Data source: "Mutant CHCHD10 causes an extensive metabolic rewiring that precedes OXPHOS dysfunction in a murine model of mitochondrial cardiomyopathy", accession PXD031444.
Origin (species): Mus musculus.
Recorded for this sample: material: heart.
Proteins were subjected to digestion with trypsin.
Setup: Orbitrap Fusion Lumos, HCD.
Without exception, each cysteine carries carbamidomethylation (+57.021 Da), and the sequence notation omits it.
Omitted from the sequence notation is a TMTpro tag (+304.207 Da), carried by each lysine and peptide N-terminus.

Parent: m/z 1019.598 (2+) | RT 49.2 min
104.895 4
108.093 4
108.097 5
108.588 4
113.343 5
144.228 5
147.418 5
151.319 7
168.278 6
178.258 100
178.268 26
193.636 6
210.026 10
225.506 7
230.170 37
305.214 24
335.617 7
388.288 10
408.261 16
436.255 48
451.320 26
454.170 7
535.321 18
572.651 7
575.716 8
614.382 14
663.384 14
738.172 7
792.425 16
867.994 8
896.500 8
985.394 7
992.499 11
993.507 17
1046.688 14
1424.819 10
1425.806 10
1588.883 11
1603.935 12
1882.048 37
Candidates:
1) MVQEAEKYK [99%]
PTMs: only the fixed ones
Molecular formula: C73[13C]21H155N15[15N]6O25S
Bonds covered: 7 of 8
Precursor neutral mass: 2037.181 Da
Order not shown by the fragments: A5-E6
Fragment matches:
mz,ion
451.320,y(1)
614.382,y(2)
1046.688,y(3)
436.255,b(1)
535.321,b(2)
663.384,b(3)
792.425,b(4)
992.499,b(6)
1424.819,b(7)
408.261,a(1)
305.214,tag ion